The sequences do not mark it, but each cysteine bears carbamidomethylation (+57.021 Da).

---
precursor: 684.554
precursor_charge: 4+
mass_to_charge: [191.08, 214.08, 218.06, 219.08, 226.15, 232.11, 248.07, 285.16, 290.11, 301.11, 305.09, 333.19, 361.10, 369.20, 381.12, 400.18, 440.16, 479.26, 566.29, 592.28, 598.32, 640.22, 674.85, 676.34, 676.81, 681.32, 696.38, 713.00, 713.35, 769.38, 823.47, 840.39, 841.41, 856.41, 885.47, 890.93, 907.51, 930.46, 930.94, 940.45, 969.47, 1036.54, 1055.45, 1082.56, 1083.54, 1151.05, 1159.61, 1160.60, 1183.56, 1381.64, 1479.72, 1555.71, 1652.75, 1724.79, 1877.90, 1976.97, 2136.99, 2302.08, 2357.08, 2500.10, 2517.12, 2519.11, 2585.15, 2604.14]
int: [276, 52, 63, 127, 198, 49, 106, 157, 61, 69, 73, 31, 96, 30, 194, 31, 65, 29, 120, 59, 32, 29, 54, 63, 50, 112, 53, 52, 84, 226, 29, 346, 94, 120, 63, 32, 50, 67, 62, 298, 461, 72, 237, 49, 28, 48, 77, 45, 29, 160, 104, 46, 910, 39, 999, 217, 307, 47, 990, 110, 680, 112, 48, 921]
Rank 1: MSCGYCVPKPSSPTKDCVDSFGQK
Confidence: very high, 99%
Mods: only the fixed ones
Monoisotopic mass: 2734.1859 Da
Protein: ShKT domain-containing protein (NEMVEDRAFT_v1g233799, A7T1A9)
Protein positions: 61-84
Taxon: Nematostella vectensis
Neutral mass: 2734.187 Da
Fragment assignments: 191.08 [a2] | 218.06 [int(CG)] | 219.08 [b2] | 226.15 [int(PK)] | 248.07 [int(SC)] | 305.09 [int(SCG)] | 361.10 [b3-18] | 381.12 [int(CGY)] | 479.26 [y4] | 566.29 [y5] | 592.28 [y10^2] | 598.32 [int(PSSPTK)] | 681.32 [y6] | 713.00 [y19^3] | 890.93 [y16^2] | 930.46 [y17-18^2] | 930.94 [y17-17^2] | 1055.45 [y9] | 1381.64 [y12] | 1555.71 [y14] | 1652.75 [y15] | 1877.90 [y17] | 1976.97 [y18] | 2136.99 [y19] | 2357.08 [y21] | 2500.10 [y22-17] | 2517.12 [y22] | 2604.14 [y23]

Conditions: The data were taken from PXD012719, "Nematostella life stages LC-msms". organism=Nematostella vectensis. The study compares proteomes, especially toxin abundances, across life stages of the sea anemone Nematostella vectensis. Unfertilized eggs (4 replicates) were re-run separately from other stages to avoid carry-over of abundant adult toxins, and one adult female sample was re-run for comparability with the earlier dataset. The digest was prepared with trypsin. The mass spectrometer used for acquisition was Q Exactive. Peaks come from MaxQuant's processed lists, in which most multiply charged fragments are given as 1+.